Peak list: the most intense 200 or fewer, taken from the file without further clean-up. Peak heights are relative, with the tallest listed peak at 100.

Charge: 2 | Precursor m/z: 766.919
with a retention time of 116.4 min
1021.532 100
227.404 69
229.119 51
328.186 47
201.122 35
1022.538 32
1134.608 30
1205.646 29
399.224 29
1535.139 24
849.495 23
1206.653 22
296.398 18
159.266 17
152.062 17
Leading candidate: DLVAIGDTYISPIR
Estimated confidence: strong
Other candidates: none in contention
Chemical formula: C69H113N17O22; Intensity explained: 73%; Protein match: Lipoprotein (SPD_0151, A0A0H2ZPC6); Protein's organism: Streptococcus pneumoniae; Neutral mass: 1531.823 Da; Order taken from the database: D1-L2, G6-D7, T8-R14
Peak annotations: 201.122 = a2, 229.119 = b2, 328.186 = b3, 399.224 = b4, 849.495 = y7, 1021.532 = y9, 1022.538 = y9 iso1, 1134.608 = y10, 1205.646 = y11, 1206.653 = y11 iso1

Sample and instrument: The sample material stems from Streptococcus pneumoniae D39. Experimental condition: strain: D39; material: cell lysate; medium: C+Y medium; time: exponential phase (OD600 0.2); extract: GFP-Trap pull-down. Proteins were cut into peptides with trypsin. Measurements were performed with Orbitrap Exploris 480 as the instrument.